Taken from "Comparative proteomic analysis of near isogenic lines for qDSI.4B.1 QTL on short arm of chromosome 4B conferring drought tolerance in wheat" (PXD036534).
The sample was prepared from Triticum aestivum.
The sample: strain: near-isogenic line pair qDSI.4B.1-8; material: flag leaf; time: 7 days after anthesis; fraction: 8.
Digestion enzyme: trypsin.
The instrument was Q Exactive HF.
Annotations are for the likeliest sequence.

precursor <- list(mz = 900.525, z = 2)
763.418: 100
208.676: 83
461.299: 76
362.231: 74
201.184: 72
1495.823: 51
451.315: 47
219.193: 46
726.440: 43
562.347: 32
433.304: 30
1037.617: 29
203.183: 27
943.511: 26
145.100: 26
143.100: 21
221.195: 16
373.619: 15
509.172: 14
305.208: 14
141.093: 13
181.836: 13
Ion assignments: 451.315 [y1+], 726.440 [y3+], 1037.617 [y6+], 362.231 [b1+], 461.299 [b2+], 562.347 [b3+], 763.418 [b5+], 943.511 [b7-H2O+], 433.304 [a2+], 305.208 [cleaved tag]
Call: (+304.21)-GVTSNPTIFQK(+304.21) (0.99)
Modified residues: an iTRAQ 8-plex tag on the N-terminus and an iTRAQ 8-plex tag on K11
Monoisotopic mass: 1799.0403 Da
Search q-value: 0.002
Precursor neutral mass: 1799.035 Da
Order not shown by the fragments: S4-N5, P6-I8, F9-Q10